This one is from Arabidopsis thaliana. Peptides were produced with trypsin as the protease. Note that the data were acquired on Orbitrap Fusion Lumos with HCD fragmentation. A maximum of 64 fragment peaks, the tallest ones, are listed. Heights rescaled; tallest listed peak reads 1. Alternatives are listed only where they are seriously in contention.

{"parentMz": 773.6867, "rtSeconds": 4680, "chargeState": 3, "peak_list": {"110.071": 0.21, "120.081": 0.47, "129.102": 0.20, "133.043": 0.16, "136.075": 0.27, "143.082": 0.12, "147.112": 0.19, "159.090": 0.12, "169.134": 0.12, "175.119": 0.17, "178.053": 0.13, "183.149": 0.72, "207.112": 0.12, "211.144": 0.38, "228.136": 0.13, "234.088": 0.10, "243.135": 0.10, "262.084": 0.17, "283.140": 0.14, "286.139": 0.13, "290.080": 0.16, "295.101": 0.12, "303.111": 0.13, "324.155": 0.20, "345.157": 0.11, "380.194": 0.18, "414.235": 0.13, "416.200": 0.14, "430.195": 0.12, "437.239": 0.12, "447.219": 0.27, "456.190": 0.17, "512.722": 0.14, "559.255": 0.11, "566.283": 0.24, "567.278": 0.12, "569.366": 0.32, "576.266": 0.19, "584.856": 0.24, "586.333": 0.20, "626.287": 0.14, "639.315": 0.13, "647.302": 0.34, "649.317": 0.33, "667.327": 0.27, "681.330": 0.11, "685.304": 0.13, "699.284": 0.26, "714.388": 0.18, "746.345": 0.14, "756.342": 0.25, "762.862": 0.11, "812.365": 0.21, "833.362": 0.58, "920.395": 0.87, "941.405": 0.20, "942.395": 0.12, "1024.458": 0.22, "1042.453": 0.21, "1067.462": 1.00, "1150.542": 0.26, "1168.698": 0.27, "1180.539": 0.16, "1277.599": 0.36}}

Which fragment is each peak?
{"147.112": "y1 +K", "447.219": "y4 +NGE", "576.266": "y5 +E", "647.302": "y6 +A", "324.155": "y6(2+)", "833.362": "y8 +GE", "920.395": "y9 +S", "1067.462": "y10 +F", "1180.539": "y11 +I", "1277.599": "y12 +P", "639.315": "y12(2+)", "262.084": "b2 +C(+57.02)T", "699.284": "b6", "812.365": "b7 +L", "941.405": "b8 +E", "1042.453": "b9 +T", "129.102": "y1-H2O", "430.195": "y4-NH3", "1024.458": "b9-H2O", "133.043": "a1", "234.088": "a2", "183.149": "int PI-CO", "211.144": "int PI", "243.135": "int EL", "437.239": "int PPEL", "566.283": "int PPELE", "667.327": "int PPELET", "120.081": "Imm-F"}

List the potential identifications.
1) C(+57.02)TNPPELETPIFSGEAENGEK, probability 99%

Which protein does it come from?
Phototropin-1 (PHOT1, O48963), residues 962 to 982.

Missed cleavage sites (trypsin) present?
Zero missed sites.

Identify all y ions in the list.
y1, y4, y5, y6, y8, y9, y10, y11 and y12.